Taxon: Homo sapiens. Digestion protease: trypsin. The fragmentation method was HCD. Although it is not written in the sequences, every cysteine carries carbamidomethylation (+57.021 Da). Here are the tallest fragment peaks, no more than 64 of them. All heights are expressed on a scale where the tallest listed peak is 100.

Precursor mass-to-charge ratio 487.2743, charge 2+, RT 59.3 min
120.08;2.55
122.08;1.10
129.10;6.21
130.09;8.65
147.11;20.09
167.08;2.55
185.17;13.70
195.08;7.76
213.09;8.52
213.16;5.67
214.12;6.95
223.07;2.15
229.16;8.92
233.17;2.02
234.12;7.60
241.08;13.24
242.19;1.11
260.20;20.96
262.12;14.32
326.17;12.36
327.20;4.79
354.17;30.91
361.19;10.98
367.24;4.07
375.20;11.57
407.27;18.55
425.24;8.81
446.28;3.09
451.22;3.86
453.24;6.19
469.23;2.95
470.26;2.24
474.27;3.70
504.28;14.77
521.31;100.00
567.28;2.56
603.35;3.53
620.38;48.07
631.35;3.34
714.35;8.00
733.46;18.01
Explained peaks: 120.08 [Imm-F] | 129.10 [y1-H2O] | 130.09 [y1-NH3] | 147.11 [y1] | 185.17 [internal-LV-CO] | 213.09 [a2] | 213.16 [internal-LV] | 214.12 [internal-VN] | 223.07 [b2-H2O] | 234.12 [internal-NF-CO] | 241.08 [b2] | 242.19 [y2-H2O] | 260.20 [y2] | 262.12 [internal-NF] | 326.17 [a3] | 327.20 [internal-LVN] | 354.17 [b3] | 361.19 [internal-VNF] | 367.24 [y6^2] | 375.20 [internal-NFL] | 407.27 [y3] | 425.24 [a4] | 453.24 [b4] | 474.27 [internal-LVNF] | 504.28 [y4-NH3] | 521.31 [y4] | 567.28 [b5] | 603.35 [y5-NH3] | 620.38 [y5] | 714.35 [b6] | 733.46 [y6]
Leading candidate: [Gln->pyro-Glu]-QELVNFLK
How sure: near certain
PTMs: cyclisation to pyroglutamate on the N-terminus
Molecular formula: C46H72N10O13
Theoretical neutral mass: 972.5280 Da
Mass error: +6.2 ppm
Explained intensity: 92%